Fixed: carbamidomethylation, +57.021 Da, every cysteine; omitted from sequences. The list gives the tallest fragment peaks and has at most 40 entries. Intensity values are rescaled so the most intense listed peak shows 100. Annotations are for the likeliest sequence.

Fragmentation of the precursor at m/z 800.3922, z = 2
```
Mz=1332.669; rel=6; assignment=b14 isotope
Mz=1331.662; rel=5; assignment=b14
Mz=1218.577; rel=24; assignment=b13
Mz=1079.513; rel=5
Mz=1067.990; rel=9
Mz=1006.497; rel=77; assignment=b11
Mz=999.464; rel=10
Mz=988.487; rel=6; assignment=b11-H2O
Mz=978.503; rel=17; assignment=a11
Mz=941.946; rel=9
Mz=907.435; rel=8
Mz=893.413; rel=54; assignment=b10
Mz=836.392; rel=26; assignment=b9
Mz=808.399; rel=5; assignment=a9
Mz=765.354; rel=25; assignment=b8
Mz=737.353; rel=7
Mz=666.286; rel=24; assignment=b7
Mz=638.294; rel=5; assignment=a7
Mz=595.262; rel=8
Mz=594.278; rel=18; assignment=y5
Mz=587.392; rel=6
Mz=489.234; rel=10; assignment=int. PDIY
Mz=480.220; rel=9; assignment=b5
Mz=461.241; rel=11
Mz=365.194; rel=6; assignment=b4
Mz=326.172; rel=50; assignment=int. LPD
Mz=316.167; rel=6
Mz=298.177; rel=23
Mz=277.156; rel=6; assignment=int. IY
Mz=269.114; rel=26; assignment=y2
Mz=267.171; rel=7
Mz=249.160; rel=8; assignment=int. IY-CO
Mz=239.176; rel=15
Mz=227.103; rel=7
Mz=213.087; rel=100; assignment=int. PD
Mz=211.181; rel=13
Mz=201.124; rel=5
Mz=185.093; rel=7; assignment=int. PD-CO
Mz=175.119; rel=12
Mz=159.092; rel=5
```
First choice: AVGHDGEVAGLPDIYS - highly likely, 90%
Modifications: none; Chemical formula: C70H106N18O25; Precursor error: +7.6 ppm; Share of listed intensity explained: 76%; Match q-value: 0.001; Cleavage: one end was not made by the enzyme

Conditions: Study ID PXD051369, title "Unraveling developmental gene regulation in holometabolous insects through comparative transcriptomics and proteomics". Organism(s): Bombyx mori. Conditions of this sample: material: whole animal; time: egg, freshly laid (white); stage: egg. enzyme=trypsin. Recorded with HCD fragmentation (instrument: Orbitrap Exploris 480).